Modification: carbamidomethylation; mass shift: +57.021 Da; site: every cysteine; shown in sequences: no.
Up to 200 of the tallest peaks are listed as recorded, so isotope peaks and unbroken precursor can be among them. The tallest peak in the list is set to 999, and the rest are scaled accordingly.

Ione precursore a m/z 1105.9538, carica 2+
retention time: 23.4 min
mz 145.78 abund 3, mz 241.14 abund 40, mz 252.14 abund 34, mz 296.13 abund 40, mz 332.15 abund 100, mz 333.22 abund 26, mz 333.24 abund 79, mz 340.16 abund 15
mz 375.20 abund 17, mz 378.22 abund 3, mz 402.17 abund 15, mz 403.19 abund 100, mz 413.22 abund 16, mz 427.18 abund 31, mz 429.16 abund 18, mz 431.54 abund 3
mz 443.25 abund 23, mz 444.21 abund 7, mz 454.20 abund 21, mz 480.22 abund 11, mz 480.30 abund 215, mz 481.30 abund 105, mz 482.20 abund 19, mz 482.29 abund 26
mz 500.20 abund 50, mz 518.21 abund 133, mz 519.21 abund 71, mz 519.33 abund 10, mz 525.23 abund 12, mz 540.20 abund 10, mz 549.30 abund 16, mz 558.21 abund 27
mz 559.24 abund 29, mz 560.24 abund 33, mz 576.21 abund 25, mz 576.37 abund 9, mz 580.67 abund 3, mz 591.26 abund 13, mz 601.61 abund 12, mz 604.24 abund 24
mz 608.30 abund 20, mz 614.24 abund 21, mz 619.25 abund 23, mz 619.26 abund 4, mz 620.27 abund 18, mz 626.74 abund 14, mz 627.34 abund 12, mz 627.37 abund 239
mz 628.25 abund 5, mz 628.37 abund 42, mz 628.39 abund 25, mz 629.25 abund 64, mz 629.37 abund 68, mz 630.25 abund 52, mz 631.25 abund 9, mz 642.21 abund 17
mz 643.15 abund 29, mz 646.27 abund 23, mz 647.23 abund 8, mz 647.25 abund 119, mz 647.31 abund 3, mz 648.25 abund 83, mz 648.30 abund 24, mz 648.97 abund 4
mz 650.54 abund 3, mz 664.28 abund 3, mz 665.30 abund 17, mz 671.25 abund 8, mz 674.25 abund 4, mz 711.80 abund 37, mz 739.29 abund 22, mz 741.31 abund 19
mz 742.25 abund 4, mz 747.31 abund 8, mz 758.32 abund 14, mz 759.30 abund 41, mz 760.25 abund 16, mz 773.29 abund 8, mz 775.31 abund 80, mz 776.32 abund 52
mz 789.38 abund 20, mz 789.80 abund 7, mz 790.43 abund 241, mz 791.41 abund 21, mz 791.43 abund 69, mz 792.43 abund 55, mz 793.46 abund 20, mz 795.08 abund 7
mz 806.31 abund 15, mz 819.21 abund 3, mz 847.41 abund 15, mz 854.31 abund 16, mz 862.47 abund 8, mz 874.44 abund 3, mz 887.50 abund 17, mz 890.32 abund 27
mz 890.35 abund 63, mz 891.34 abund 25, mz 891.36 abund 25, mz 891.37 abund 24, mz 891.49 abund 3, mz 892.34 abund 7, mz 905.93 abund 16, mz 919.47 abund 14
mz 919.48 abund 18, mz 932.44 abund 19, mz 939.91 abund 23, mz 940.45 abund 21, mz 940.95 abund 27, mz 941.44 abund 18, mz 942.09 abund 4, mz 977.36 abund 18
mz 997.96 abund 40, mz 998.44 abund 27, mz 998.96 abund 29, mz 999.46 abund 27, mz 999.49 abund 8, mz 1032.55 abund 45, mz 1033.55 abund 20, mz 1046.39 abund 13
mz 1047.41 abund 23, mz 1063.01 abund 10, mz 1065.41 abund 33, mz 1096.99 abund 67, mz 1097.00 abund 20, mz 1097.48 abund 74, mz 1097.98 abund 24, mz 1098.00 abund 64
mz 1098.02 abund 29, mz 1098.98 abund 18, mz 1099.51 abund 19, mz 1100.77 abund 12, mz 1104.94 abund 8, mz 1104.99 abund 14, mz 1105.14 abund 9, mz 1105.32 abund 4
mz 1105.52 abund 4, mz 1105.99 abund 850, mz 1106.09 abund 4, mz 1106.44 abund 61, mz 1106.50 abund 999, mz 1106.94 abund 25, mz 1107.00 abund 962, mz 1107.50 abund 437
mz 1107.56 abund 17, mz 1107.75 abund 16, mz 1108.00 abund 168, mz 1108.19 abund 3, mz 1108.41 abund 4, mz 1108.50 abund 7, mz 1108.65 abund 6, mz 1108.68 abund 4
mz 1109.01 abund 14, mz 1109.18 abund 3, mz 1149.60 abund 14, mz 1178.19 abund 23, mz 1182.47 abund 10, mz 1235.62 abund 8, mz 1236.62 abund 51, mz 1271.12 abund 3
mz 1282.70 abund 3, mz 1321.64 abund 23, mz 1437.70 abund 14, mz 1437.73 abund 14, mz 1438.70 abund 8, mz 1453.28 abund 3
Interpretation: SEDADEQDSSDLEYFFWK
Est. probability: 99%
Molecular formula: C98H131N21O38 | Precursor error: -1.5 ppm | Bonds covered: 14 of 17 | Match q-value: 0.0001 | Protein match: Pheromone-processing carboxypeptidase KEX1 (KEX1, P09620) | Residues: 60-77 | Measured neutral mass: 2209.893 Da
Peak labels: 332.15 (b3), 333.24 (y2), 375.20 (a4), 403.19 (b4), 480.30 (y3), 500.20 (b5-H2O), 518.21 (b5), 619.25 (a6), 627.37 (y4), 628.25 (y4 isotope), 629.25 (b6-H2O), 647.25 (b6), 747.31 (a7), 758.32 (b7-NH3), 775.31 (b7), 776.32 (b7 isotope), 790.43 (y5), 791.41 (y5 isotope), 847.41 (y13²⁺), 890.35 (b8), 891.34 (b8 isotope), 919.48 (y6), 940.45 (y15²⁺), 977.36 (b9), 997.96 (y16²⁺), 1032.55 (y7), 1033.55 (y7 isotope), 1046.39 (b10-H2O), 1047.41 (b10-NH3), 1096.99 (precursor-H2O²⁺), 1321.64 (y10)

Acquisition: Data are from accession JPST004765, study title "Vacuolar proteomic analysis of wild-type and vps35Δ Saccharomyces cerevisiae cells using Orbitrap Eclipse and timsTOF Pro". The sample comes from Saccharomyces cerevisiae. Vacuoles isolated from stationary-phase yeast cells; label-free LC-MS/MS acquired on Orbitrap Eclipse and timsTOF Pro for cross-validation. Sample details: strain: BY4741; material: isolated vacuoles; genotype: vps35 deletion; time: stationary phase. Proteins were digested with trypsin. Fragment tolerance: 0.5 m/z.